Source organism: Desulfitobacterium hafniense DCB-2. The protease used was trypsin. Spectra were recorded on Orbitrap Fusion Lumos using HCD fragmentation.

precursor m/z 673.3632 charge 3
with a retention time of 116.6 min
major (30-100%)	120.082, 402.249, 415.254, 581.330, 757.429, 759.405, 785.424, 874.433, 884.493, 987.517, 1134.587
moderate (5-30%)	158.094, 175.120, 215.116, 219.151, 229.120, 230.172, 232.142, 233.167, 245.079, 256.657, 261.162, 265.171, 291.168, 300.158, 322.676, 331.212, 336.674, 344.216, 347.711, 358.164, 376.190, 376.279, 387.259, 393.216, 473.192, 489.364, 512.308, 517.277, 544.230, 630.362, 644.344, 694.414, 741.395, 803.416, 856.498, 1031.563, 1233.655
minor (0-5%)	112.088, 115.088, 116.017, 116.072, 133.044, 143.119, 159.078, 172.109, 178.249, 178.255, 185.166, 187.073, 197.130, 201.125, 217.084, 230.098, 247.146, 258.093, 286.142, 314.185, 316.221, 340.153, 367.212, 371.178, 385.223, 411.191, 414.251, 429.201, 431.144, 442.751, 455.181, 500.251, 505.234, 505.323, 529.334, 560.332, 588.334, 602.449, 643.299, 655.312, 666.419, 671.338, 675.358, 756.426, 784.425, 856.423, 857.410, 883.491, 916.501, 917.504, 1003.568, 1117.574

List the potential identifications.
(+229.16)-NAPC(+57.02)IVFIDEIDAVGR (prob. 0.99)

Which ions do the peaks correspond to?
mz,ion
785.424,b5+
415.254,b2+
874.433,y8+
402.249,y4+
884.493,b6+
1134.587,y10+
120.082,immonium F
759.405,y7+
987.517,y9+
757.429,a5+
517.277,y5+
630.362,y6+
233.167,internal-FI-CO
344.216,b1+
232.142,y2+
1031.563,b7+
175.120,y1+
387.259,a2+
245.079,internal-DE
230.172,intact tag
1233.655,y11+
358.164,internal-IDE
215.116,y2-NH3+
229.120,internal-ID
376.190,internal-FID
331.212,y3+
856.498,a6+
741.395,y7-H2O+
512.308,b3+
219.151,internal-VF-CO
158.094,y1-NH3+
473.192,internal-DEID
300.158,internal-IDA
261.162,internal-FI
340.153,internal-IDE-H2O
247.146,internal-VF
505.234,internal-FIDE
314.185,y3-NH3+
1003.568,a7+
857.410,y8-NH3+
187.073,internal-DA
217.084,internal-DE-CO
500.251,y5-NH3+
258.093,internal-PC(+57.02)
201.125,internal-ID-CO
856.423,y8-H2O+
371.178,internal-PC(+57.02)I
286.142,internal-DAV
316.221,a1+
429.201,internal-EIDA
230.098,internal-PC(+57.02)-CO
385.223,y4-NH3+
112.088,immonium R-NH3
159.078,internal-DA-CO
655.312,b4-NH3+
133.044,immonium C(cam)

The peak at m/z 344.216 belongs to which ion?
m/z 344.216 represents b1+, namely the first residue (N), charge 1+.

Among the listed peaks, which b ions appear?
b1, b2, b3, b5, b6 and b7.